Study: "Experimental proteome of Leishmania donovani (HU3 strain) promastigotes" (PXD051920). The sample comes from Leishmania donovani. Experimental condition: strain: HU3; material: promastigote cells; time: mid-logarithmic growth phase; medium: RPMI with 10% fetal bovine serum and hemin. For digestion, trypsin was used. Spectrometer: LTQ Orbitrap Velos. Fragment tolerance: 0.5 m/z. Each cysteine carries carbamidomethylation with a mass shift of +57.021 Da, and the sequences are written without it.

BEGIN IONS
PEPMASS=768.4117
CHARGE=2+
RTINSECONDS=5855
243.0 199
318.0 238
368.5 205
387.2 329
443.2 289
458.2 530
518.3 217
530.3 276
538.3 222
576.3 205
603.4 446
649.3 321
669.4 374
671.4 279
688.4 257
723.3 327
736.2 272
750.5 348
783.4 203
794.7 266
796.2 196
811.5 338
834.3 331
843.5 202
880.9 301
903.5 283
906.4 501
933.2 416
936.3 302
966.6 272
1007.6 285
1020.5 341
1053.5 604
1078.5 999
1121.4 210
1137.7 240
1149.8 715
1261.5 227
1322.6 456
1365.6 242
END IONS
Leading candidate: IVQAAPAE[Methyl]AAAAAPAAE
Certainty: possible, 40%
Peak identities: 387.2 -> y(4), 458.2 -> y(5) +A, 671.4 -> y(8) +AAA, 1053.5 -> y(12), 1007.6 -> b(11), 1078.5 -> b(12) +A